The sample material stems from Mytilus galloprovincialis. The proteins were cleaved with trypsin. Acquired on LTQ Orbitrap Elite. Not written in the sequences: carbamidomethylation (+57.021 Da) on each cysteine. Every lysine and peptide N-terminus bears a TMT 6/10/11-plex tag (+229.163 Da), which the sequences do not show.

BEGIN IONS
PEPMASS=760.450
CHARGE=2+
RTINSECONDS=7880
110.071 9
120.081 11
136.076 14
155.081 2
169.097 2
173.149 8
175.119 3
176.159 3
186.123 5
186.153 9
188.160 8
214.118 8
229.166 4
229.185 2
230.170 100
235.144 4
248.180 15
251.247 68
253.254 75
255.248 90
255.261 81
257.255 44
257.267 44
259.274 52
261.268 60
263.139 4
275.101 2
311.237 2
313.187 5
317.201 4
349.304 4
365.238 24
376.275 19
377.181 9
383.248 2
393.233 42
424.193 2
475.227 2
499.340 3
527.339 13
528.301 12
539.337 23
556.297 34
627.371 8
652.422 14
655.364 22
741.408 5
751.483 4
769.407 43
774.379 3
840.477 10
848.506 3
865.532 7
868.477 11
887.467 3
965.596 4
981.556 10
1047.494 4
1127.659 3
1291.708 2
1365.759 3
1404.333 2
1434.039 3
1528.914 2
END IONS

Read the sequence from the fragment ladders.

The neutral mass calculated from the precursor m/z 760.450 and charge 2+ is 1518.885 Da.

The y series goes from the C-terminus, and its starting value is water plus a proton (19.018):
y1 376.275: +357.257 = K(+229.16)
y2 539.337: +163.062 = Y
y3 652.422: +113.085 = L/I
y5 865.532: +213.110 = a gap that fits G + R, or N + V (order open)
y7 1127.659: +262.127 = a gap that fits V + Y (order open)
Last y -> MH+ (whole peptide): 392.23 = Y with the terminal +229.16

b-ion ladder, read starting at the N-terminus, from a single proton (1.007):
b1 393.233: +392.226 = Y with the terminal +229.16
b2 556.297: +163.064 = Y
b3 655.364: +99.067 = V
b4 769.407: +114.043 = N
b5 868.477: +99.070 = V
b6 981.556: +113.079 = L/I
Between the last b ion and the whole peptide (MH+ - H2O): 520.33 = a gap that fits K(+229.16) + Y (order open)

Match = YYVNVLYK, mass (calc.) = 1518.885 Da. The mass differences alone cannot distinguish L from I.

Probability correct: 99%
Assigned peaks: {"Imm-Y": 136.076, "intact tag": 230.170, "int(VNV)": 313.187, "a1": 365.238, "y1": 376.275, "int(YVN)": 377.181, "b1": 393.233, "a2": 528.301, "y2": 539.337, "b2": 556.297, "a3": 627.371, "y3": 652.422, "b3": 655.364, "a4": 741.408, "b4": 769.407, "a5": 840.477, "y5-NH3": 848.506, "y5": 865.532, "b5": 868.477, "b6": 981.556, "y7": 1127.659}